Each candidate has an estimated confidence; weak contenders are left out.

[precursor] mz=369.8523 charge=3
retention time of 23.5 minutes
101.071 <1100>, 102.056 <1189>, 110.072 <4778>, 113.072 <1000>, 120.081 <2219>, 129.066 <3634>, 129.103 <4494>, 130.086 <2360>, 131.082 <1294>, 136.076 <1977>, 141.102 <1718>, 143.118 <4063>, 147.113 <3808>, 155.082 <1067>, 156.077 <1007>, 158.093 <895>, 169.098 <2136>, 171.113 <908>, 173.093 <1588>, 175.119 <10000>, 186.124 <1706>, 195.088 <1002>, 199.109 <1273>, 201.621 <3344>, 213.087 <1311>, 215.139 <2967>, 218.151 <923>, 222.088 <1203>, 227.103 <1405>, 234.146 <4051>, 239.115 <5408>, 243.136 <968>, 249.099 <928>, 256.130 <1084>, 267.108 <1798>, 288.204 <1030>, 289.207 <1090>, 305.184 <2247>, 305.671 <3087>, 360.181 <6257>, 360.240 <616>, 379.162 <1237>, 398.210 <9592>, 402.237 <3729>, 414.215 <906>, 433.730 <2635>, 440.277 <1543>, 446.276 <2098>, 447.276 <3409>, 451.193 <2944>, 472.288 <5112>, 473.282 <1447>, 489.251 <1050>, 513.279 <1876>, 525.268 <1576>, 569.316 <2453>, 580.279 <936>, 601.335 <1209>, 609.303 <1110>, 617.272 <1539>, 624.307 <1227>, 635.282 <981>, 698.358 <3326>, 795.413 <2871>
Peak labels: y1 = 147.113; y2 = 234.146; y3 = 305.184; y4 = 402.237; y4(2+) = 201.621; b2 = 239.115; b4 = 451.193; b6 = 635.282; y1-18 = 129.103; y1-17 = 130.086; b6-18 = 617.272; internal PSA = 256.130; imm. H = 110.072
Possible sequences: {"THPDPSAPASK": "almost certain, 99%"}
Modified residues: none
Molecular formula: C47H74N14O17
Mass error: -0.5 ppm
Bond coverage: 7 of 10
From protein: Medium-chain specific acyl-CoA dehydrogenase, mitochondrial (LOC121108947, A0A8V0X6C0)
Location: 152-162
Species: Gallus gallus

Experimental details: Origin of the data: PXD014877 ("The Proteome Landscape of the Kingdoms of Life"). Protease for the digest: trypsin. Fragmentation was carried out by HCD, with Q Exactive as the instrument.